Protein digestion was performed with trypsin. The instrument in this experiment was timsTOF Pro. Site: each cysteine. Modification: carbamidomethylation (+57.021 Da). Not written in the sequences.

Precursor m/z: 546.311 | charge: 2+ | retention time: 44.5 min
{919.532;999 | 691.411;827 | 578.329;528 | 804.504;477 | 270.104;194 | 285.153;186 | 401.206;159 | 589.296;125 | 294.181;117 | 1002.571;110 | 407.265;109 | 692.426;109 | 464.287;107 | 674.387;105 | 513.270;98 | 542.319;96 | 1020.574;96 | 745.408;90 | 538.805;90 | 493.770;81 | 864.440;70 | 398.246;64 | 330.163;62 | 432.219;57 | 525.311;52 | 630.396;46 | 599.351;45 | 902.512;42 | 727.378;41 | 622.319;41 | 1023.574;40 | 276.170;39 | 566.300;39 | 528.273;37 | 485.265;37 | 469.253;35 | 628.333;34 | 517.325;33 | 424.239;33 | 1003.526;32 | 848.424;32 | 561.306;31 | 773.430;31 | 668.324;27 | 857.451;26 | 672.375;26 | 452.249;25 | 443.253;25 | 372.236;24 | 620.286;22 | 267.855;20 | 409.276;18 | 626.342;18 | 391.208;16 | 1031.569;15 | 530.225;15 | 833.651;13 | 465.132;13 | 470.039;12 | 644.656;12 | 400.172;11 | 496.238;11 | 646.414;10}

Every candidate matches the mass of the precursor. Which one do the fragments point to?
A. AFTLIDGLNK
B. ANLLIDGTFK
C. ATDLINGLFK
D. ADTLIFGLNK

C fits best.

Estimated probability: 99%
Marked peaks: y8 919.532, y6 691.411, y5 578.329, y7 804.504, b3-H2O 270.104, b4 401.206, y2 294.181, y9-H2O 1002.571, y3 407.265, y4 464.287, y6-NH3 674.387, y9 1020.574, y8-NH3 902.512, y2-H2O 276.170, b6 628.333, y5-NH3 561.306, b7-NH3 668.324, int(TDLI) 443.253